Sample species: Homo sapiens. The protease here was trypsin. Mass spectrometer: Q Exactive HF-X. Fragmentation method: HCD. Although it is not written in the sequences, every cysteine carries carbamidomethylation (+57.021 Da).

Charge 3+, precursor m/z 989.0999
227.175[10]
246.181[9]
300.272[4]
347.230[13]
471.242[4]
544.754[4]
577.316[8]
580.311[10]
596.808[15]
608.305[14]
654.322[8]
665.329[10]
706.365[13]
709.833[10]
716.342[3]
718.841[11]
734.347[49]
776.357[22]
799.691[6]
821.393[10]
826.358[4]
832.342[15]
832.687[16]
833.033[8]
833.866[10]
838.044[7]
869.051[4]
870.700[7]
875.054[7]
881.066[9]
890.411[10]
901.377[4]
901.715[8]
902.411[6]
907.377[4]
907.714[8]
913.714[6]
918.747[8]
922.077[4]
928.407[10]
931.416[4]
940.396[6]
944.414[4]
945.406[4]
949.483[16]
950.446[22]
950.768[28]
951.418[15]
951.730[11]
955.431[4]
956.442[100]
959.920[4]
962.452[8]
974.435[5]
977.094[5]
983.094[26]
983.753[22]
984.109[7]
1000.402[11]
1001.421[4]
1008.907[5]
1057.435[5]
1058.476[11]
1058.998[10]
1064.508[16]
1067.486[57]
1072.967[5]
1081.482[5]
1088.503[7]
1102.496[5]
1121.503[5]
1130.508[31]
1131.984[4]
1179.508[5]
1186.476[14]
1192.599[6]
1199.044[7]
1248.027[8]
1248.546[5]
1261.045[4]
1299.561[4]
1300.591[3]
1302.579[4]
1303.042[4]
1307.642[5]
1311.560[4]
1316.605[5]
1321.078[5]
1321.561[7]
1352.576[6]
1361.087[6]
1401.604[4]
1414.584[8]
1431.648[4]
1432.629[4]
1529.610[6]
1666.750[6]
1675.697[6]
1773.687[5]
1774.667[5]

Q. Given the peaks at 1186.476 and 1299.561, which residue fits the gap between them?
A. For a gap of 113.085, the match is leucine or isoleucine (L/I), with residue mass 113.084.

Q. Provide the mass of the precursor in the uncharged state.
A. Taking the proton mass 1.00728 off the m/z and then multiplying by 3 gives 2964.278 Da.

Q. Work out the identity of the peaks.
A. 246.181: y2 +VK, 347.230: y3 +T, 577.316: y5 +TE, 706.365: y6 +E, 821.393: y7 +D, 949.483: y8 +K, 1064.508: y9 +D, 1192.599: y10 +K, 596.808: y10^2, 1307.642: y11 +D, 654.322: y11^2, 718.841: y12^2 +E, 776.357: y13^2 +D, 1666.750: y14 +D, 833.866: y14^2, 890.411: y15^2 +I, 1067.486: y19^2, 1179.508: y21^2 +GS(+79.97), 1248.027: y22^2 +H, 870.700: y23^3 +D, 913.714: y24^3 +E, 227.175: b2 +IL, 471.242: b4 +ED, 608.305: b5 +H, 665.329: b6 +G, 1000.402: b9 +S(+79.97)PA, 1057.435: b10 +G, 1186.476: b11 +E, 1299.561: b12 +I, 1414.584: b13 +D, 1529.610: b14 +D, 1773.687: b16 +ED, 1008.907: b18^2 +KD, 1072.967: b19^2 +K, 709.833: y12-H2O^2, 974.435: y17-H2O^2, 1058.476: y19-H2O^2, 1130.508: y21-H3PO4^2, 1199.044: y22-H3PO4^2, 1321.078: y24-H3PO4^2, 734.347: b7-H3PO4, 1088.503: b11-H3PO4, 544.754: b11-H3PO4^2, 1316.605: b13-H3PO4, 1431.648: b14-H3PO4, 1675.697: b16-H3PO4, 902.411: b17-H3PO4^2, 959.920: b18-H3PO4^2, 1081.482: b20-H3PO4^2, 1261.045: b23-H3PO4^2, 1311.560: b24-H3PO4^2, 1361.087: b25-H3PO4^2, 580.311: a5, 956.442: precursor-H3PO4^3, 983.094: precursor-H2O^3

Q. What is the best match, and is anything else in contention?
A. ILEDHGS(+79.97)PAGEIDDEDKDKDETETVK (confidence 0.99)